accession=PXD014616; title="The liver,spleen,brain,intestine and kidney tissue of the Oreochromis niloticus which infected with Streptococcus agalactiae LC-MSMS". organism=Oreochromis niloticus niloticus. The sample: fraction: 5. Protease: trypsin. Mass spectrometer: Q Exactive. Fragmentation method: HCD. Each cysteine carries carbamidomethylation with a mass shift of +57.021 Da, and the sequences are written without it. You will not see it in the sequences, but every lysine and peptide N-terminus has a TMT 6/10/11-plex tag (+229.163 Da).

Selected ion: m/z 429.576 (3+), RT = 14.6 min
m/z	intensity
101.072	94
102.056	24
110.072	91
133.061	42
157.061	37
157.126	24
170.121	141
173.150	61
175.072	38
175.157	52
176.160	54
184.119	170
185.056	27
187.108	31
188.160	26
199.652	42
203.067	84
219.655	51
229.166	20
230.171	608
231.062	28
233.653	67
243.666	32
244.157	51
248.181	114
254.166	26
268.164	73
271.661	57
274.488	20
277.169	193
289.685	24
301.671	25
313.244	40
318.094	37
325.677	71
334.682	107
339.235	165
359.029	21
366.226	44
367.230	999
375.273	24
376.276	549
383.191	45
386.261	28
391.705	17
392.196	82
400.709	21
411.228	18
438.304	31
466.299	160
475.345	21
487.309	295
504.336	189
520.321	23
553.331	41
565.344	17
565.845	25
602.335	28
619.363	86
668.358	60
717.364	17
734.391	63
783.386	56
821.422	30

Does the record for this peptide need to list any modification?
The answer is no.

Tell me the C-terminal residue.
K = lysine.

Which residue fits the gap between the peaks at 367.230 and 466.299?
The residue mass of valine (V) is 99.068, which matches the gap of 99.069.

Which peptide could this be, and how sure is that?
HVSDDQK (firm)

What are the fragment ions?
101.072 (immonium Q); 110.072 (immonium H); 175.072 (int SD-CO); 184.119 (b1++); 185.056 (int SD-H2O); 187.108 (int VS); 203.067 (int SD); 230.171 (tag ion); 231.062 (int DD); 233.653 (b2++); 244.157 (y2-NH3++); 268.164 (b3-H2O++); 277.169 (b3++); 301.671 (y3-NH3++); 318.094 (int SDD); 325.677 (b4-H2O++); 334.682 (b4++); 339.235 (a1+); 367.230 (b1+); 376.276 (y1+); 383.191 (b5-H2O++); 392.196 (b5++); 438.304 (a2+); 466.299 (b2+); 487.309 (y2-NH3+); 504.336 (y2+); 553.331 (b3+); 602.335 (y3-NH3+); 619.363 (y3+); 668.358 (b4+); 717.364 (y4-NH3+); 734.391 (y4+); 783.386 (b5+); 821.422 (y5+)

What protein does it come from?
Adenylyl cyclase-associated protein (CAP2, A0A669BQF6), residues 309 to 315; the same sequence is also encoded elsewhere (other genes: 1).

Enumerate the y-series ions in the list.
y1, y2, y3, y4 and y5.